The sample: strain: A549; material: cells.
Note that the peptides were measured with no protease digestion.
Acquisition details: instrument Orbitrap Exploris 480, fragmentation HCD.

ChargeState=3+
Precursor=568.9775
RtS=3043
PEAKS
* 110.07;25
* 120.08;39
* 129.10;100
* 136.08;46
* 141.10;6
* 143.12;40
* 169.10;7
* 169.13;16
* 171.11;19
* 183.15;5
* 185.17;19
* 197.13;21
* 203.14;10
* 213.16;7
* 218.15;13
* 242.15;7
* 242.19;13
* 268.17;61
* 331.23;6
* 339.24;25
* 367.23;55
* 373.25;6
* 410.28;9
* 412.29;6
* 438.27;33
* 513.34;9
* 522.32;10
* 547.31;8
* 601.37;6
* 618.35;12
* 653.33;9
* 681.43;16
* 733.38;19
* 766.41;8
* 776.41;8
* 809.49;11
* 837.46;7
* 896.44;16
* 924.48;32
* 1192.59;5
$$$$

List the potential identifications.
GLLKTPAQYDASELKA (almost certain, 99%)

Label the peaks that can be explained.
y2 218.15
y3 331.23
y5 547.31
y6 618.35
y7 733.38
y8 896.44
y11 1192.59
b2 171.11
b4 412.29
b5 513.34
b7 681.43
b8 809.49
a2 143.12
imm(Y) 136.08

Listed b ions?
b2, b4, b5, b7 and b8.

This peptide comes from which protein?
Annexin A2 (ANXA2, P07355, Homo sapiens), residues 101 to 116; number of other genes with the same peptide: 1.

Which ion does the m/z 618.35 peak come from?
The annotation at m/z 618.35 is y6, which stands for the last 6 residues (ASELKA), charge 1+.